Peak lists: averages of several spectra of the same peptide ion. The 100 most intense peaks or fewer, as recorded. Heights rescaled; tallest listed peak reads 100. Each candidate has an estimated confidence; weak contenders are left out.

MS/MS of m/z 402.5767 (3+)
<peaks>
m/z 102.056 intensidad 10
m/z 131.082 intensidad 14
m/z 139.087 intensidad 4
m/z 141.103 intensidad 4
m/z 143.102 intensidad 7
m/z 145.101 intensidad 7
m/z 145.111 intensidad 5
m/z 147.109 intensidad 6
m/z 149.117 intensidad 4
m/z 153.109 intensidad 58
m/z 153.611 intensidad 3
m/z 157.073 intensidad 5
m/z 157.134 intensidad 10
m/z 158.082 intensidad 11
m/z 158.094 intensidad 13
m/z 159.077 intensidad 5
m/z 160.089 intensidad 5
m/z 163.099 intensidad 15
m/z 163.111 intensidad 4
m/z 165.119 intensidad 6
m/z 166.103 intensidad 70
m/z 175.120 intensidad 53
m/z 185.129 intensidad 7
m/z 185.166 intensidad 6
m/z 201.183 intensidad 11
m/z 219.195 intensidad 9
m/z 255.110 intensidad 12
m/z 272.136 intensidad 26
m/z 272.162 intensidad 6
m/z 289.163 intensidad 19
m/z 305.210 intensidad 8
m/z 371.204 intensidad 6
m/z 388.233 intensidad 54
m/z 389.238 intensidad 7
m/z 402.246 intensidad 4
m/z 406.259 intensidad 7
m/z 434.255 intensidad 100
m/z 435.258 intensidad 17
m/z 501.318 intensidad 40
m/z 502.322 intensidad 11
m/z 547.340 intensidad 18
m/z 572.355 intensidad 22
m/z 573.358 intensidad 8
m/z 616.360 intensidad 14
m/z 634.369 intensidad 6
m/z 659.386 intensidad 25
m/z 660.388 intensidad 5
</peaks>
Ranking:
#1 (+304.21)-ELSALVNR: high
Mods: an iTRAQ 8-plex tag on the N-terminus; Molecular formula: C45[13C]7H92N15[15N]O16; Matched intensity: 67%; Source protein: ATP-dependent 6-phosphofructokinase isozyme 2 (pfkB, P06999); Location: 190-197
Fragment assignments: [(175.120, "y1 +R"), (289.163, "y2 +N"), (388.233, "y3 +V"), (501.318, "y4 +L"), (572.355, "y5 +A"), (659.386, "y6 +S"), (434.255, "b1 +(+304.21)-E"), (547.340, "b2 +L"), (634.369, "b3 +S"), (158.094, "y1-NH3"), (272.136, "y2-NH3"), (371.204, "y3-NH3"), (616.360, "b3-H2O"), (406.259, "a1"), (131.082, "internal-SA-CO"), (157.134, "internal-AL-CO"), (159.077, "internal-SA"), (185.129, "internal-AL"), (272.162, "internal-LSA"), (102.056, "imm E"), (305.210, "cleaved tag"), (389.238, "y3 iso1"), (435.258, "b1 iso1"), (502.322, "y4 iso1"), (573.358, "y5 iso1"), (660.388, "y6 iso1")]

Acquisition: organism=Escherichia coli. Fragmented by HCD.